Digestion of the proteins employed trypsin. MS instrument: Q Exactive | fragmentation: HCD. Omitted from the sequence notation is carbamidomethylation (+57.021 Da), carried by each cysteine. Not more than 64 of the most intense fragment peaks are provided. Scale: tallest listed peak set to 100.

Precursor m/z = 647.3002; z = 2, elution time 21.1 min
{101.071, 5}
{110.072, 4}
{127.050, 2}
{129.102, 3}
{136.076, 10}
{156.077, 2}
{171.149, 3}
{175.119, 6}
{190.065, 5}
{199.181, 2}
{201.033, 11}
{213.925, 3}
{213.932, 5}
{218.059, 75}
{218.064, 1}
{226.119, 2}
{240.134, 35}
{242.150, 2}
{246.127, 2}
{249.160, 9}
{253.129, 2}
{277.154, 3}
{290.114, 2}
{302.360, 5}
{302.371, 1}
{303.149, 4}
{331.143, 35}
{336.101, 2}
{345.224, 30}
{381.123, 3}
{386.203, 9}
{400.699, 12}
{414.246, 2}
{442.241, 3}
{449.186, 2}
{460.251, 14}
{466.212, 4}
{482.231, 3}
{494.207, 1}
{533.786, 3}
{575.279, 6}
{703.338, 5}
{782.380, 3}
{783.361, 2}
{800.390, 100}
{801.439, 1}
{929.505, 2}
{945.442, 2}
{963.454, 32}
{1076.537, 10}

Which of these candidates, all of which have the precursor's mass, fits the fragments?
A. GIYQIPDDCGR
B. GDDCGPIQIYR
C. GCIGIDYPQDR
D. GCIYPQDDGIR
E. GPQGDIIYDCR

D

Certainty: secure, 99%
Labelled peaks: y7 (800.390), b2 (218.059), b3 (331.143), y8 (963.454), y3 (345.224), y4 (460.251), y7^2 (400.699), y9 (1076.537), imm(Y) (136.076), int. IY-CO (249.160), y1 (175.119), y5 (575.279), y6 (703.338), a2 (190.065), imm(Q) (101.071), a4 (466.212), a3 (303.149), y4-H2O (442.241), y7-H2O (782.380), int. IY (277.154), y8^2 (482.231), int. PQ (226.119), y8-H2O (945.442), y7-NH3 (783.361), b4 (494.207)